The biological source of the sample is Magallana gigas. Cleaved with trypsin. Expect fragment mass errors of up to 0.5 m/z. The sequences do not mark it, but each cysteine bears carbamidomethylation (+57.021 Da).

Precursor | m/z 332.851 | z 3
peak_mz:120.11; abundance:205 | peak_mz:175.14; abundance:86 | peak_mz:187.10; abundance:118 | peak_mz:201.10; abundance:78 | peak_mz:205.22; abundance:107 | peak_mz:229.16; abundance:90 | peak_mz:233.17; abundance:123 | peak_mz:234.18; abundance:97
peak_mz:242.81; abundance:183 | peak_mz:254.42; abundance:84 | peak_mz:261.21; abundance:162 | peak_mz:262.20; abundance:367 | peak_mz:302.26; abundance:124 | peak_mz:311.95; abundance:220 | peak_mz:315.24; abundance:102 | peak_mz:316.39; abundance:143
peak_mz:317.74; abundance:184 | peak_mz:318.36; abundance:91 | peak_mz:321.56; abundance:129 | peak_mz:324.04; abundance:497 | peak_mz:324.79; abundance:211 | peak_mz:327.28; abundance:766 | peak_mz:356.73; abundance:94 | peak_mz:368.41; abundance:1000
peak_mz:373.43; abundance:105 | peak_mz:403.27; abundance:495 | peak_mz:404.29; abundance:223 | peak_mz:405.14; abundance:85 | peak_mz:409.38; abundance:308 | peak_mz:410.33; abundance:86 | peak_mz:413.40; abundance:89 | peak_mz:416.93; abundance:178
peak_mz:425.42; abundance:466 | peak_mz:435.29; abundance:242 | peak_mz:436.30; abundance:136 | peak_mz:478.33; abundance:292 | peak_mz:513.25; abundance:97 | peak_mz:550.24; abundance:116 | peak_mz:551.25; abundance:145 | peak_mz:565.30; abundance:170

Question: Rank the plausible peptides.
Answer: FNINVPHR - 0.99

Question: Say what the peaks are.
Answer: [(175.14, "y1"), (409.38, "y3"), (311.95, "y5++"), (368.41, "y6++"), (425.42, "y7++"), (262.20, "b2"), (327.28, "parent-H2O+++"), (120.11, "Imm-F"), (410.33, "y3 13C")]

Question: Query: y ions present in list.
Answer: y1, y3, y5, y6 and y7.

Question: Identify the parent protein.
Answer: Protein kinase C (A0A8W8M3B1), residues 237 to 244; number of other genes with the same peptide: 2.